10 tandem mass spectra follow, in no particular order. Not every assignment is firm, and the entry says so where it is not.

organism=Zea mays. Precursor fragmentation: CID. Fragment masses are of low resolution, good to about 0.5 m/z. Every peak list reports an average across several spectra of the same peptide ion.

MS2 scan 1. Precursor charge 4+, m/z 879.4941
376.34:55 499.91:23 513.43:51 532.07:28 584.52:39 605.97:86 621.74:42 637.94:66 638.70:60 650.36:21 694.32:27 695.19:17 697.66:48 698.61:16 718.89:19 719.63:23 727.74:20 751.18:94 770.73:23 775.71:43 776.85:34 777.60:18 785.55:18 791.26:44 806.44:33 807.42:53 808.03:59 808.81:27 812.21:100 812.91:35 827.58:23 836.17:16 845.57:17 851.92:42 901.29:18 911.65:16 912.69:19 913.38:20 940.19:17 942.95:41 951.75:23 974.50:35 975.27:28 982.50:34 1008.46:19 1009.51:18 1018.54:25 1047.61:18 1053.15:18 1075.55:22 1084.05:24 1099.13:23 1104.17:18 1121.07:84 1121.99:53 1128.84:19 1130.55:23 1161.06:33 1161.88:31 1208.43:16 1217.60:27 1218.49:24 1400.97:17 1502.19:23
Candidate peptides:
- [TMT6plex]-EM[Oxidation]QAK[TMT6plex]PDLIIGNYSDGNLVATLLAHK[TMT6plex] 0.99
Ions assigned:
376.34: y1
513.43: y2
584.52: y3
697.66: y4
911.65: y6
982.50: y7
951.75: y16++
1008.46: y17++
1121.07: y19++
1053.15: y25+++
532.07: b5++
637.94: b7++
694.32: b8++
751.18: b9++
807.42: b10++
836.17: b11++
974.50: b13++
1018.54: b14++
1075.55: b15++
1104.17: b16++
1161.06: b17++
1217.60: b18++
1502.19: b24++
1400.97: b22-H2O++
698.61: y4 13C

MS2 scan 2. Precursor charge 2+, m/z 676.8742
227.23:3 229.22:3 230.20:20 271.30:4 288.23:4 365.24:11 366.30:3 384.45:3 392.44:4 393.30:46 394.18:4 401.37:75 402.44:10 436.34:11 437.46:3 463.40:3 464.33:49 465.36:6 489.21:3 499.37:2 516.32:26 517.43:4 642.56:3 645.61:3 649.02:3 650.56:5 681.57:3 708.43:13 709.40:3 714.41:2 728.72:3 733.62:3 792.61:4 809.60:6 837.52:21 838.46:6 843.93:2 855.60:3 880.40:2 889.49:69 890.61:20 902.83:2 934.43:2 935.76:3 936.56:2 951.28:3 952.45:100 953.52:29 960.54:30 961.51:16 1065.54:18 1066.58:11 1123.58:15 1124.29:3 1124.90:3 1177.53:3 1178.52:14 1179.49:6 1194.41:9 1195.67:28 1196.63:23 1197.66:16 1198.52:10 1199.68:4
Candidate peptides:
- [TMT6plex]-YAPFEDILR 0.99
Ions assigned:
288.23: y2
401.37: y3
516.32: y4
889.49: y7
960.54: y8
393.30: b1
464.33: b2
708.43: b4
837.52: b5
952.45: b6
1065.54: b7
1178.52: b8
271.30: y2-NH3
499.37: y4-NH3
934.43: b6-H2O
365.24: a1
436.34: a2
394.18: b1 13C
402.44: y3 13C
465.36: b2 13C
517.43: y4 13C
709.40: b4 13C
838.46: b5 13C
890.61: y7 13C
953.52: b6 13C
961.51: y8 13C
1066.58: b7 13C
1179.49: b8 13C

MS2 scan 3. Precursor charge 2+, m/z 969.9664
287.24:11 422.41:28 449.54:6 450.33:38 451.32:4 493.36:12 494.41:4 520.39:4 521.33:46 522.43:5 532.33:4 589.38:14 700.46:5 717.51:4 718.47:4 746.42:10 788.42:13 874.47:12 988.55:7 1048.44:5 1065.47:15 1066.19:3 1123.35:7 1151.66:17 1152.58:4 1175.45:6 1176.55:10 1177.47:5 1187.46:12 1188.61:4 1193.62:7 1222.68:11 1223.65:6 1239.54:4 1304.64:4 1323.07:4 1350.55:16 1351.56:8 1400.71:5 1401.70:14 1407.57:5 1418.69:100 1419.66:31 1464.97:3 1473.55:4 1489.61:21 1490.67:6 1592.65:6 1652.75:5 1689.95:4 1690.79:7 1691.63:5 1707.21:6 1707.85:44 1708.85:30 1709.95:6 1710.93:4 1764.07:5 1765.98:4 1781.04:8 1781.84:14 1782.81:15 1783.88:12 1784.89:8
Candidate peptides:
- [TMT6plex]-GYAPQQNYAQGGQDGR 0.99
Ions assigned:
532.33: y5
589.38: y6
717.51: y7
788.42: y8
1065.47: y10
1193.62: y11
1418.69: y13
1489.61: y14
1652.75: y15
287.24: b1
450.33: b2
521.33: b3
746.42: b5
874.47: b6
988.55: b7
1151.66: b8
1222.68: b9
1350.55: b10
1707.85: b14
700.46: y7-NH3
1048.44: y10-NH3
1176.55: y11-NH3
1304.64: y12-NH3
1400.71: y13-H2O
1401.70: y13-NH3
1689.95: b14-H2O
1690.79: b14-NH3
422.41: a2
493.36: a3
718.47: a5
451.32: b2 13C
522.43: b3 13C
1152.58: b8 13C
1177.47: y11-NH3 13C
1223.65: b9 13C
1351.56: b10 13C
1419.66: y13 13C
1490.67: y14 13C
1691.63: b14-NH3 13C
1708.85: b14 13C

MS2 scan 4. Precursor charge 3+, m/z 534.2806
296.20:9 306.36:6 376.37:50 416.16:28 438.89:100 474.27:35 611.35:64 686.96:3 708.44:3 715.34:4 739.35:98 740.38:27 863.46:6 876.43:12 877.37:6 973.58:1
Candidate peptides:
- [TMT6plex]-DEHQHWYK[TMT6plex] 0.99
Ions assigned:
376.37: y1
474.27: b2
611.35: b3
306.36: b3++
739.35: b4
876.43: b5
438.89: b5++
708.44: y3-NH3
973.58: y5-NH3
740.38: b4 13C
877.37: b5 13C

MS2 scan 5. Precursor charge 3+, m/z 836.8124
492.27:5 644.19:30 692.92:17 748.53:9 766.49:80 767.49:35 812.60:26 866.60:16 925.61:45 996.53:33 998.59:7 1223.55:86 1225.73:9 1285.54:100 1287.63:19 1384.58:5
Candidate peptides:
- [TMT6plex]-VQLLEIAQVPDAHVNEFK[TMT6plex] 0.90
Ions assigned:
766.49: y4
1285.54: y9
1384.58: y10
692.92: y10++
812.60: b5
925.61: b6
996.53: b7
1223.55: b9
767.49: y4 13C

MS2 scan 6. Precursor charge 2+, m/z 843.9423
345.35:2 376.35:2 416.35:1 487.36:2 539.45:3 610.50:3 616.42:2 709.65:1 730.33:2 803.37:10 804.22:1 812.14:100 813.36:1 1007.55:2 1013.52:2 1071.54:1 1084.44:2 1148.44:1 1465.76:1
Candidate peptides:
- [TMT6plex]-DAAENTM[Oxidation]VAYK[TMT6plex] 0.90
Ions assigned:
376.35: y1
539.45: y2
610.50: y3
345.35: b1
416.35: b2
487.36: b3
616.42: b4
803.37: a6

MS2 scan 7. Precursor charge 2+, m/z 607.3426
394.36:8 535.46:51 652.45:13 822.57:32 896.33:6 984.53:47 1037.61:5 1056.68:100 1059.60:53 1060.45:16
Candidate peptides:
- [TMT6plex]-YGIVYVDR 0.60
Ions assigned:
535.46: a3

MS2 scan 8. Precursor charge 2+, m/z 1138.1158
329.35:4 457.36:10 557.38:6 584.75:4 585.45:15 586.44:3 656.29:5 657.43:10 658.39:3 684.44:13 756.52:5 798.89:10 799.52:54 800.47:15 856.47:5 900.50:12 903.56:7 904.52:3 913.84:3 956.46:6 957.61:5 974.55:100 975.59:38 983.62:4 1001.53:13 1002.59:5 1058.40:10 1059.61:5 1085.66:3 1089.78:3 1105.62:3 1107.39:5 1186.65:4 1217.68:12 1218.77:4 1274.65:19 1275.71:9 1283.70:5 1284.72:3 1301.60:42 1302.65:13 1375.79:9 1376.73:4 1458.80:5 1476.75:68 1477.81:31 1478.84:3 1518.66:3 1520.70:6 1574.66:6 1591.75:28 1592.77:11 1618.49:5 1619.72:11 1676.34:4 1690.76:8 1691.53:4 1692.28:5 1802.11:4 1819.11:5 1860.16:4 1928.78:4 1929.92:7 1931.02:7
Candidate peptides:
- [TMT6plex]-VQQVDTTGAGDAFVGALLQR 0.99
Ions assigned:
657.43: y6
756.52: y7
903.56: y8
974.55: y9
1217.68: y12
1274.65: y13
1375.79: y14
1476.75: y15
1591.75: y16
1690.76: y17
329.35: b1
457.36: b2
585.45: b3
684.44: b4
799.52: b5
900.50: b6
1001.53: b7
1058.40: b8
1186.65: b10
1301.60: b11
1860.16: b17
956.46: y9-H2O
1458.80: y15-H2O
1929.92: y19-NH3
983.62: b7-H2O
1283.70: b11-H2O
557.38: a3
586.44: b3 13C
658.39: y6 13C
800.47: b5 13C
904.52: y8 13C
975.59: y9 13C
1002.59: b7 13C
1218.77: y12 13C
1275.71: y13 13C
1302.65: b11 13C
1376.73: y14 13C
1477.81: y15 13C
1592.77: y16 13C
1931.02: y19-NH3 13C

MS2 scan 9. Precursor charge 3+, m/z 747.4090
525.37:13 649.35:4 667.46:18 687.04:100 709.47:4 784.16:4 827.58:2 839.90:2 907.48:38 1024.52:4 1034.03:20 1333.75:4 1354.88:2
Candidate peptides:
- [TMT6plex]-VPVLETPDGPVFESNAIAR 0.60
Ions assigned:
907.48: y8
687.04: y13++
525.37: b3
1333.75: b11
667.46: b11++
1034.03: b18++
1354.88: y13-H2O
839.90: b14-H2O++
1024.52: b18-H2O++

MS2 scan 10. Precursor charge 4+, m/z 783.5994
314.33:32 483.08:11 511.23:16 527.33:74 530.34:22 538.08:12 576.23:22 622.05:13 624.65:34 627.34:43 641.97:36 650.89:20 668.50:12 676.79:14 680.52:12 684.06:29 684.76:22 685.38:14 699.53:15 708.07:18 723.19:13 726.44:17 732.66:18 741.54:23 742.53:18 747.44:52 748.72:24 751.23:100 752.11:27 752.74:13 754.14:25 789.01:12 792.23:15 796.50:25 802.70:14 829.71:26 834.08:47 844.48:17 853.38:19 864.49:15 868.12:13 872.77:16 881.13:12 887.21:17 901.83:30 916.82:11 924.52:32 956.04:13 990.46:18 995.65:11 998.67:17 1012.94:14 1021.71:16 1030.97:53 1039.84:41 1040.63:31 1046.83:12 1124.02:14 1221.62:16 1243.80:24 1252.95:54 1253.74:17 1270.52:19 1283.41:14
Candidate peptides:
- [TMT6plex]-M[Oxidation]YQGAGADM[Oxidation]GGSGGM[Oxidation]DEDAPAGSGGPGPK[TMT6plex] 0.99
Ions assigned:
530.34: y3
627.34: y4
314.33: y4++
741.54: y6
527.33: y10++
844.48: y16++
916.82: y18++
668.50: b3
796.50: b5
853.38: b6
924.52: b7
751.23: b14++
1039.84: b19++
1124.02: b21++
1252.95: b25++
995.65: b18-H2O++
1030.97: b19-H2O++